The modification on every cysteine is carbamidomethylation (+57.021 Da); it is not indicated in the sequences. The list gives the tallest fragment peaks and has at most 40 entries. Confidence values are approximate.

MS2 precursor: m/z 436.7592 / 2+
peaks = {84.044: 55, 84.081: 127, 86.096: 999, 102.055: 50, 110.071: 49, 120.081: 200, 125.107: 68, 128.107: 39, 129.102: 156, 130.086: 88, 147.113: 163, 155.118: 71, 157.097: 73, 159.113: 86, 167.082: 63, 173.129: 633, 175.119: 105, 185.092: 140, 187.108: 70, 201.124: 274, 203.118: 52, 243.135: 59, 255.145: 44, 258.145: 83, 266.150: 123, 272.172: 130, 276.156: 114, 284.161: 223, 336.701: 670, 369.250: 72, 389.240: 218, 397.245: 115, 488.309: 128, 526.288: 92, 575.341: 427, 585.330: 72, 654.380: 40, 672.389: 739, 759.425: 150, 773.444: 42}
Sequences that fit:
1. LSPSVLEK	0.99
Elemental formula: C39H69N9O13
Bond coverage: 7 of 7
Residues whose order the peaks leave open: none
Fragment ions: 147.113 is y_1, 276.156 is y_2, 389.240 is y_3, 488.309 is y_4, 575.341 is y_5, 672.389 is y_6, 336.701 is y_6 2+, 759.425 is y_7, 201.124 is b_2, 129.102 is y_1-H2O, 130.086 is y_1-NH3, 258.145 is y_2-H2O, 654.380 is y_6-H2O, 173.129 is a_2, 157.097 is internal SP-CO, 159.113 is internal SV-CO, 167.082 is internal SP-H2O, 185.092 is internal SP, 187.108 is internal SV, 243.135 is internal LE, 266.150 is internal PSV-H2O, 284.161 is internal PSV, 397.245 is internal PSVL, 526.288 is internal PSVLE, 84.044 is imm(E-H2O), 84.081 is imm(K-NH3), 86.096 is imm(L/I), 102.055 is imm(E)

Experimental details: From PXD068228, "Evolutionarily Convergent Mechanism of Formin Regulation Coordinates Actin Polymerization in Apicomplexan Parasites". The sample was sourced from Toxoplasma gondii ME49. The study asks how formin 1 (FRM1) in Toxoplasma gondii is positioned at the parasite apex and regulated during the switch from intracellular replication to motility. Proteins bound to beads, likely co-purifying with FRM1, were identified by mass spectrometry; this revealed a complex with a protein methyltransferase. The sample: strain: ME49; extract: in-gel tryptic digest. Protease for the digest: trypsin. Spectra were acquired on Orbitrap Eclipse.